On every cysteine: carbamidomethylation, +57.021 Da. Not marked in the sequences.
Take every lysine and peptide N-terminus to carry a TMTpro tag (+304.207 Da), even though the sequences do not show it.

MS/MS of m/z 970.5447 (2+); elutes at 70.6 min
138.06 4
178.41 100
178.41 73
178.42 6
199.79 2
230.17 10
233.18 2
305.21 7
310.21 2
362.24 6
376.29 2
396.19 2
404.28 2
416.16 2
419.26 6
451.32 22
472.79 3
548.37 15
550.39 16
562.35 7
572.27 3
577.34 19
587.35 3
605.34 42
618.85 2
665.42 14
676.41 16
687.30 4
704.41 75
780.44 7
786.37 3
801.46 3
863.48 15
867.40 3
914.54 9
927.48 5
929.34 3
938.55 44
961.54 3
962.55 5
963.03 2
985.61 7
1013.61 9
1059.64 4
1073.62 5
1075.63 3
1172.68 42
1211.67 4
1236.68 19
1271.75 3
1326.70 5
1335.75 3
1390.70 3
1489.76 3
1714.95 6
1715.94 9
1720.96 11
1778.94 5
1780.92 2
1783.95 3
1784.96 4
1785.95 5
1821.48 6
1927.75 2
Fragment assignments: cleaved tag = 305.21 | int(VPL) = 310.21 | b1 = 362.24 | b2 = 419.26 | y1 = 451.32 | y2 = 550.39 | int(PLVM[Oxidation]D) = 572.27 | a3 = 577.34 | b3 = 605.34 | y8^2 = 618.85 | y3 = 665.42 | a4 = 676.41 | int(PLVM[Oxidation]DD) = 687.30 | b4 = 704.41 | y4 = 780.44 | b5 = 801.46 | y5-64 = 863.48 | b6 = 914.54 | y5 = 927.48 | precursor-64^2 = 938.55 | precursor-18^2 = 961.54 | y6-64 = 962.55 | a7 = 985.61 | b7 = 1013.61 | y7-64 = 1075.63 | y8-64 = 1172.68 | b9-64 = 1211.67 | y8 = 1236.68 | y9-64 = 1271.75 | b10-64 = 1326.70 | y9 = 1335.75 | b10 = 1390.70 | b11 = 1489.76
Suggested sequence: GGWVPLVM[Oxidation]DDVK (99%)
Formula: C76[13C]14H144N16[15N]4O24S | Monoisotopic mass: 1939.0734 Da | Explained intensity: 58% | Bond coverage: 11 of 11 | Protein's organism: Homo sapiens | Neutral mass: 1939.075 Da | Specificity: one end was not made by the enzyme

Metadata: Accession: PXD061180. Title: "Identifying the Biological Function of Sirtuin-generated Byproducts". Organism(s): Homo sapiens. The study asks whether O-acetyl-ADP-ribose, a byproduct of sirtuin deacetylation, and related metabolites bind proteins. HCT116 cell lysates were treated with water or each metabolite, heated over a temperature gradient, and the soluble proteome was quantified in one TMTpro multiplex using a proteome integral solubility (PISA) assay. The runs are basic reversed-phase fractions of that single multiplex. Digestion protease: trypsin. Data were collected with HCD fragmentation on Orbitrap Fusion Lumos.